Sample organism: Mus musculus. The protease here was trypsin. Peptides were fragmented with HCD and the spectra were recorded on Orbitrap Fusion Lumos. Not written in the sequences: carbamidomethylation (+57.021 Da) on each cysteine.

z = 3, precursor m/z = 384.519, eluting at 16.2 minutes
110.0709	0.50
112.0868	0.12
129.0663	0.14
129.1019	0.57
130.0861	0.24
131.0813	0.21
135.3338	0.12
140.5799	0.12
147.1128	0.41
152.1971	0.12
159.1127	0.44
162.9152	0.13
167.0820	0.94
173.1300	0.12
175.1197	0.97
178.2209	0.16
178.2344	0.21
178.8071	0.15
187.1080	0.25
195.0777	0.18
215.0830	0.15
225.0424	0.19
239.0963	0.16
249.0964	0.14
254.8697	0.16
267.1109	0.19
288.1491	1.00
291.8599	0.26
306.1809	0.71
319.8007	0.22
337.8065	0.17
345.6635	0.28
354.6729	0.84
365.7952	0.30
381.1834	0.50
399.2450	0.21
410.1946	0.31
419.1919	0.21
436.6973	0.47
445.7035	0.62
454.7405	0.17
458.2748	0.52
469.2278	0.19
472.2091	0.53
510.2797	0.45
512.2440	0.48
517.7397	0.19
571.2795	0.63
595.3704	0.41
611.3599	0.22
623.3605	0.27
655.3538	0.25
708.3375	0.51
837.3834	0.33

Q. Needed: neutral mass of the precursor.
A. Mass (neutral) 1150.535 Da, computed as (m/z − 1.00728) × 3.

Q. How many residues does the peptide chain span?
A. Peptide length = 10 residues.

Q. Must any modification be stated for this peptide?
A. The answer is no.

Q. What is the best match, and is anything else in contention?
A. GASVEHVCHR
ID confidence: very high, 99%

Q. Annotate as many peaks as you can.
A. 110.07: H immonium, 112.09: R-NH3 immonium, 129.07: b2, 175.12: y1, 354.67: y5++, 419.19: y6++, 472.21: y3, 512.24: y8++, 571.28: y4, 708.34: y5, 837.38: y6

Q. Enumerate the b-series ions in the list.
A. b2.

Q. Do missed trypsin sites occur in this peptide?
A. None.